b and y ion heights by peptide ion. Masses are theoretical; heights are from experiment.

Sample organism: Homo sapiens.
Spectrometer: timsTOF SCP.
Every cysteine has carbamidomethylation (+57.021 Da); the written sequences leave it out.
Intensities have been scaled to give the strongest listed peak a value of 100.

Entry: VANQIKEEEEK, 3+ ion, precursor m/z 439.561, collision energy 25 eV
276.1554 25 y2+
396.1927 6 y6++
405.1980 21 y3+
413.2143 18 b4+
452.7347 43 y7++
516.7640 63 y8++
521.2642 27 b9++
534.2406 23 y4+
573.7855 48 y9++
585.7855 40 b10++
609.3041 100 y10++
663.2832 34 y5+
791.3781 36 y6+
904.4622 26 y7+
1032.5208 21 y8+

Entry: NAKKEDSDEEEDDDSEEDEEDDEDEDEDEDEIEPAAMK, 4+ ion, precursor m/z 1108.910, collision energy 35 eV
278.1533 44 y2+
349.1904 43 y3+
380.2071 65 y7++
420.2275 64 y4+
502.2419 100 y9++
517.2803 43 y5+
646.3229 61 y6+
688.7979 82 y12++
746.3114 15 y13++
759.4069 64 y7+
888.4495 51 y8+
918.8481 74 b16++
932.8675 6 y16++
1003.4765 28 y9+
1105.4042 79 b19++
1132.5190 47 y10+
1227.4390 79 b21++
1247.5460 33 y11+
1593.5432 47 b27++

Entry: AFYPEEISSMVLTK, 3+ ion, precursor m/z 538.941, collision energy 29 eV
361.2445 80 y3+
382.1761 100 b3+
460.3130 76 y4+
608.2715 31 b5+
617.3234 86 y11++
678.3855 54 y6+
737.3141 98 b6+
765.4175 78 y7+
878.5016 7 y8+
937.4302 53 b8+

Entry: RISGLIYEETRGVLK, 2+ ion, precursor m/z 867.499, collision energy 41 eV
414.2459 58 b4+
416.2867 100 y4+
572.3879 88 y5+
640.4141 76 b6+
673.4355 55 y6+
803.4774 81 b7+
1094.5841 89 y9+

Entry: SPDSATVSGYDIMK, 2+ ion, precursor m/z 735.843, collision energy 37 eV
300.1190 100 b3+
387.1510 68 b4+
391.2374 66 y3+
458.1881 63 b5+
506.2643 38 y4+
559.2358 47 b6+
658.3043 48 b7+
669.3276 46 y5+
726.3491 53 y6+
813.3811 44 y7+
912.4495 40 y8+
1013.4972 72 y9+
1080.4480 69 b11+
1171.5664 68 y11+